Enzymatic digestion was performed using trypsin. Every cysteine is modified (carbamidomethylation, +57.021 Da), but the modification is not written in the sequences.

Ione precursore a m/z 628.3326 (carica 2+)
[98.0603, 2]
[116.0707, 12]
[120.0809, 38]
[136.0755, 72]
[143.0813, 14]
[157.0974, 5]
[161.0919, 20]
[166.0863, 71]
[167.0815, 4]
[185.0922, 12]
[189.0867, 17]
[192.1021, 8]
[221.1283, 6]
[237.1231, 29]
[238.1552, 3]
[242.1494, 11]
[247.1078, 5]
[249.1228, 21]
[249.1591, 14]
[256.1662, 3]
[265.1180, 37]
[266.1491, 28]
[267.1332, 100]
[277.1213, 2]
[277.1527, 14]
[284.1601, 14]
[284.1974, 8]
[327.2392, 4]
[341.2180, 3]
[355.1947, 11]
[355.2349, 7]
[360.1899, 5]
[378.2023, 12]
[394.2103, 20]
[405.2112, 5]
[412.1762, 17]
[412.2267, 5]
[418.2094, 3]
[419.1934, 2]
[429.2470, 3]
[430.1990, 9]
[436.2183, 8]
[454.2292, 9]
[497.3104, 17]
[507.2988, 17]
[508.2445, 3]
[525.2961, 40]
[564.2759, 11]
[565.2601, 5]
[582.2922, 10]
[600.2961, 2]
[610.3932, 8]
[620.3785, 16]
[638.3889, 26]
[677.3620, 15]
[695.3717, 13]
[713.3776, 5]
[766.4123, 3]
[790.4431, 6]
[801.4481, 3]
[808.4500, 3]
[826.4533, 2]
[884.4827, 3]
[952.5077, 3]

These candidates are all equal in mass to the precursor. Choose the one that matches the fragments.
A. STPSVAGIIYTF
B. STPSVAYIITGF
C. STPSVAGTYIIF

Answer: A
The number of matched b and y ions is 7 for A, 3 for B and 4 for C.

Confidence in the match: 0.98
Peaks accounted for:
immonium F: 120.0809
immonium Y: 136.0755
internal PS-CO: 157.0974
a2: 161.0919
y1: 166.0863
internal PS-H2O: 167.0815
internal PS: 185.0922
b2: 189.0867
internal YT-CO: 237.1231
internal AGI: 242.1494
internal YT-H2O: 247.1078
y2-H2O: 249.1228
internal IY-CO: 249.1591
internal YT: 265.1180
internal PSV-H2O: 266.1491
y2: 267.1332
internal IY: 277.1527
internal PSV: 284.1601
internal GII: 284.1974
internal VAGI: 341.2180
internal PSVA: 355.1947
internal AGII: 355.2349
internal IYT-H2O: 360.1899
internal IYT: 378.2023
y3: 430.1990
b5-H2O: 454.2292
b7-H2O: 582.2922
b7: 600.2961
b8-H2O: 695.3717
b8: 713.3776
y7-H2O: 766.4123
b9-H2O: 808.4500
b9: 826.4533
y9-H2O: 952.5077